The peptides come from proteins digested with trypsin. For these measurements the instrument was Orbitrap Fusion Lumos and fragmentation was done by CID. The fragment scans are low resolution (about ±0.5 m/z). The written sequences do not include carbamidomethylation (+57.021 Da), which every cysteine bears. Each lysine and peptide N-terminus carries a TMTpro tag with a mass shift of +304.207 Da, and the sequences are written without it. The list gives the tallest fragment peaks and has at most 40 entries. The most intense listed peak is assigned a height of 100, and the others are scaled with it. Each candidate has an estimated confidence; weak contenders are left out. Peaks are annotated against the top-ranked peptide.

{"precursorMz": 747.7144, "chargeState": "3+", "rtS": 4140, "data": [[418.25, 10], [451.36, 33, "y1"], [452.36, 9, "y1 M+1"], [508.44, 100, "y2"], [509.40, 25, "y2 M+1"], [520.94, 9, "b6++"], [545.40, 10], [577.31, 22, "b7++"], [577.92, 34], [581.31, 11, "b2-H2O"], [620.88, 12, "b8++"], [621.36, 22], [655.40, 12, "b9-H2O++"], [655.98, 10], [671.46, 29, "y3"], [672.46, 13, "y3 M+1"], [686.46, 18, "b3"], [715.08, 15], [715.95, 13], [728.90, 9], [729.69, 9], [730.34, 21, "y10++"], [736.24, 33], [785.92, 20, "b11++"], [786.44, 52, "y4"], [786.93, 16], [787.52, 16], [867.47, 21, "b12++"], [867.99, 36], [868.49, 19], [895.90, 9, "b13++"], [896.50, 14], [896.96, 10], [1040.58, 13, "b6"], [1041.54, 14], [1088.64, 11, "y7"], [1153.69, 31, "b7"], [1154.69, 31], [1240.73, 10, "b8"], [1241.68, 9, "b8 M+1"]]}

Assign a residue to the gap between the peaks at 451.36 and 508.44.
A residue mass of 57.02, that of glycine (G), matches the observed gap of 57.08.

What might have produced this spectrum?
1. YMSPEQISSQDYGK: 99%

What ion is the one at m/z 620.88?
m/z 620.88 is identified as b8++, representing the first 8 residues (YMSPEQIS), charge 2+.

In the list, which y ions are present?
y1, y2, y3, y4, y7 and y10.

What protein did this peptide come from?
Interferon-induced, double-stranded RNA-activated protein kinase (EIF2AK2, P19525), residues 454 to 467.

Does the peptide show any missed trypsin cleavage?
No missed sites.